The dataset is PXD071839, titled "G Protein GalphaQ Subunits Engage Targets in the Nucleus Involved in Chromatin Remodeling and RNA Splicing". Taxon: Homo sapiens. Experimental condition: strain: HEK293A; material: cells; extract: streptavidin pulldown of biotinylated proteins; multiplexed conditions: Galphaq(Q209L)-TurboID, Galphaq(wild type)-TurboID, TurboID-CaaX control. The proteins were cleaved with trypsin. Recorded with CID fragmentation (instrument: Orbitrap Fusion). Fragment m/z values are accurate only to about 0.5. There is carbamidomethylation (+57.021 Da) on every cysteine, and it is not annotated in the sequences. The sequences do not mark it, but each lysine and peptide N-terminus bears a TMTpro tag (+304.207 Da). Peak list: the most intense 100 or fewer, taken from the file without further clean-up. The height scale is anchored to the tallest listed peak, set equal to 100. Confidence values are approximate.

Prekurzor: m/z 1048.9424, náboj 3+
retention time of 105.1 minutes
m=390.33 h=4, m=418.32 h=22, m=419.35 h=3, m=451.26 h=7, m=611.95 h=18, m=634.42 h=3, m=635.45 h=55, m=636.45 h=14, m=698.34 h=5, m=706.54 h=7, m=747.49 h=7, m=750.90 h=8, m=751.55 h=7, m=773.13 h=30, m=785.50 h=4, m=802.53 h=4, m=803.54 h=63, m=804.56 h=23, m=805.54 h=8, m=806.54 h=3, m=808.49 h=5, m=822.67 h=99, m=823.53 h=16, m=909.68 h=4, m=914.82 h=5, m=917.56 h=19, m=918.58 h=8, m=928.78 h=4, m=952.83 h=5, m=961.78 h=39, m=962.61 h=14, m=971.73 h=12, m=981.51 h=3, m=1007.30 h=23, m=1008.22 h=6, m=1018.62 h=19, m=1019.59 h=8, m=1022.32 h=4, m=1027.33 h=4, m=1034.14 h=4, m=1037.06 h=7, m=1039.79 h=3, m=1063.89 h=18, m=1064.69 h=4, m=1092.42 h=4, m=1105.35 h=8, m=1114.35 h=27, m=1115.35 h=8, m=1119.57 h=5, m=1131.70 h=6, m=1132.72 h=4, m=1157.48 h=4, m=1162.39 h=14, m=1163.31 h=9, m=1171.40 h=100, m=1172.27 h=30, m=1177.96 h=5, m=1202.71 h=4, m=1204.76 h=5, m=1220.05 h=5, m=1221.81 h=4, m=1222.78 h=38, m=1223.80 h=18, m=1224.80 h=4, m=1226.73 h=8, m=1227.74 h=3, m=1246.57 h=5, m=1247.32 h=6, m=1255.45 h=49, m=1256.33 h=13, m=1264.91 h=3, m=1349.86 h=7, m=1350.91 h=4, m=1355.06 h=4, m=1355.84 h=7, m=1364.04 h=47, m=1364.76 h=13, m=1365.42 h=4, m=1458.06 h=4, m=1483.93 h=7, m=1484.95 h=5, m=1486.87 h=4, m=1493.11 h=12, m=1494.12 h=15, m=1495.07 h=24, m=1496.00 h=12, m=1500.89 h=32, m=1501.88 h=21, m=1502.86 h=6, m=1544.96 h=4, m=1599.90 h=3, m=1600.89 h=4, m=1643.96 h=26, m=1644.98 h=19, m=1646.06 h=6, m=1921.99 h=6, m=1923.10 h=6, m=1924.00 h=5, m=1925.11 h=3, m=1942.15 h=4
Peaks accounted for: 390.33 = a1 | 418.32 = b1 | 419.35 = b1+i | 451.26 = y1 | 611.95 = b6^2 | 635.45 = y3 | 636.45 = y3+i | 706.54 = y4 | 750.90 = y12^2 | 773.13 = b10^2 | 803.54 = y5 | 804.56 = y5+i | 822.67 = b11^2 | 914.82 = b13^2 | 917.56 = y6 | 918.58 = y6+i | 961.78 = y17^2 | 971.73 = b14^2 | 1007.30 = b15^2 | 1018.62 = y7 | 1019.59 = y7+i | 1063.89 = b16^2 | 1105.35 = b17-H2O^2 | 1114.35 = b17^2 | 1131.70 = y8 | 1132.72 = y8+i | 1162.39 = b18-H2O^2 | 1171.40 = b18^2 | 1202.71 = y9 | 1204.76 = b6-H2O | 1222.78 = b6 | 1223.80 = b6+i | 1255.45 = b20^2 | 1264.91 = y20^2 | 1364.04 = y22^2 | 1500.89 = y12 | 1501.88 = y12+i | 1544.96 = b10 | 1599.90 = y13 | 1600.89 = y13+i | 1643.96 = b11 | 1644.98 = b11+i | 1921.99 = y17 | 1923.10 = y17+i | 1942.15 = b14
Candidates:
  LPTSSKPPGAVPSNALTNPAPSK with an M+1 precursor - 45%
  LPTSSKPPGAVPSN(+0.98)ALTNPAPSK - 35%
  LPTSSKPPGAVPSNALTN(+0.98)PAPSK - 5%
  none of these - 15%
Protein match: Mitochondrial antiviral-signaling protein (MAVS, Q7Z434)
Protein positions: 326-348
Species: Homo sapiens
Measured neutral mass: 3143.805 Da (M+1 peak)